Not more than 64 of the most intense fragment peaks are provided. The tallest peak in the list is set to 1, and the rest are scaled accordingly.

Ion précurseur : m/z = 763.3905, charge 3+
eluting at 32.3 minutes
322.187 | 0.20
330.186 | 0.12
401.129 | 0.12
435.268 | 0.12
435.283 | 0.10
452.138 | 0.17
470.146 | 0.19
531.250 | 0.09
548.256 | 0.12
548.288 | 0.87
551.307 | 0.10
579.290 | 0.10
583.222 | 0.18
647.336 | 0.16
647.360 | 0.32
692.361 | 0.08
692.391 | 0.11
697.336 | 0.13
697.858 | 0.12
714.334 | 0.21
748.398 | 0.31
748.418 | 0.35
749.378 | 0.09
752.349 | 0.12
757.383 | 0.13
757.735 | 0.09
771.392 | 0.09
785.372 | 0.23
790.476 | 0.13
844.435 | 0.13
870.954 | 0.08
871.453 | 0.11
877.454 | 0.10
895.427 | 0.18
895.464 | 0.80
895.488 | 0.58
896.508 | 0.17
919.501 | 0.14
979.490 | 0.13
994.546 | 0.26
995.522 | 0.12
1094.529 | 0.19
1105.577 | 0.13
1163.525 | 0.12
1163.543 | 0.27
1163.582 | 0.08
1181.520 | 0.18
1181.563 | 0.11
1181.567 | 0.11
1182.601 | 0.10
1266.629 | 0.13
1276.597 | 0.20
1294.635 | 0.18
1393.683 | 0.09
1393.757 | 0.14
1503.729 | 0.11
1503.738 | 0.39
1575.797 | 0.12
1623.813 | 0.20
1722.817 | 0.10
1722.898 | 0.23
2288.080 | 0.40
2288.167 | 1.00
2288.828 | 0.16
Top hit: AELQHIATDDSLVFTVPEFR (confident)
Calculated monoisotopic mass: 2287.1485 Da | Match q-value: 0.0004 | Source protein: Collagen alpha-3(VI) chain (Col6a3, E9PWQ3) | Position in protein: 386-405 | Organism: Mus musculus
What each peak is:
ion	m/z
y2	322.187
y4	548.288
y5	647.360
y6	748.398
y7	895.464
y8	994.546
b5	579.290
b6	692.361
b9	979.490
b10	1094.529
b11	1181.563
b12	1294.635
b13	1393.683
b16^2+	870.954
y4-17	531.250
y7-18	877.454
b11-18	1163.525
b12-18	1276.597
b15-18	1623.813
b16-18	1722.898
p-18^3+	757.383
p	2288.167
b16^2+ isotope	871.453

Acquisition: Organism: Mus musculus. The digestion used trypsin. The instrument was TripleTOF 5600.